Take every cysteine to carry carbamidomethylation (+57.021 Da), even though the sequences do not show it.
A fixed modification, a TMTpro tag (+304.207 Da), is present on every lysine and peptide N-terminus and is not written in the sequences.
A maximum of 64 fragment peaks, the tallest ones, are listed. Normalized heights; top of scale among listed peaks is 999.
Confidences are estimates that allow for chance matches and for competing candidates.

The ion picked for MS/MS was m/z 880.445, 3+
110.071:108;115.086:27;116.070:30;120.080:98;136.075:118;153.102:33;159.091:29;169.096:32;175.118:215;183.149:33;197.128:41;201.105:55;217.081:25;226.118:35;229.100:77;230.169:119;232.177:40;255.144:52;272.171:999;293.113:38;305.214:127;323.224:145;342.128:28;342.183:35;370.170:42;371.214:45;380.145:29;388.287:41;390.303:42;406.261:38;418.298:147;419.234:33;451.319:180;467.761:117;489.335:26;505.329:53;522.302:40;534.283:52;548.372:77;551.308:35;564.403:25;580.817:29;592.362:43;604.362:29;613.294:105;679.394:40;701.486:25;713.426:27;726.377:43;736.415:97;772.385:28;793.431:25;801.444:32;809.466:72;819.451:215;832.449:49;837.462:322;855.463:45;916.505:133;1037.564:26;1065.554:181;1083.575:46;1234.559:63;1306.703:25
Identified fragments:
175.118  y1
272.171  y2
613.294  y5
726.377  y6
1234.559  y10
418.298  b1
505.329  b2
592.362  b3
679.394  b4
736.415  b5
837.462  b6
1065.554  b8
1306.703  b11
255.144  y2-NH3
370.170  y3-NH3
819.451  b6-H2O
916.505  b7-H2O
390.303  a1
809.466  a6
1037.564  a8
201.105  internal-PM-CO
217.081  internal-SE
229.100  internal-PM
293.113  internal-EY
342.128  internal-PED
342.183  internal-PML
380.145  internal-SEY
136.075  imm. Y
305.214  tag ion
Top hit: LSSSGTPMLAGVSEYELPEDPR [99%]
PTMs: only the fixed ones | Monoisotopic mass: 2638.3121 Da | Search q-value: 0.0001 | Protein match: Fibroblast growth factor receptor 1 (Fgfr1, P16092) | Residues: 449-470 | Order not fixed by the main ion series: P7-M8, L9-G11, S13-E16, P18-D20

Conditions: Taxon: Mus musculus. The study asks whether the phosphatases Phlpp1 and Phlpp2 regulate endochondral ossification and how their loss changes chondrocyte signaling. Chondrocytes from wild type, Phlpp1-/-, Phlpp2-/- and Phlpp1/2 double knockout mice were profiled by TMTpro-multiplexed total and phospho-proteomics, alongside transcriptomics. The sample: material: chondrocytes; extract: total protein (unenriched); fraction: 11. The enzyme used for digestion was trypsin. Tandem mass spectra were obtained on Orbitrap Fusion Lumos.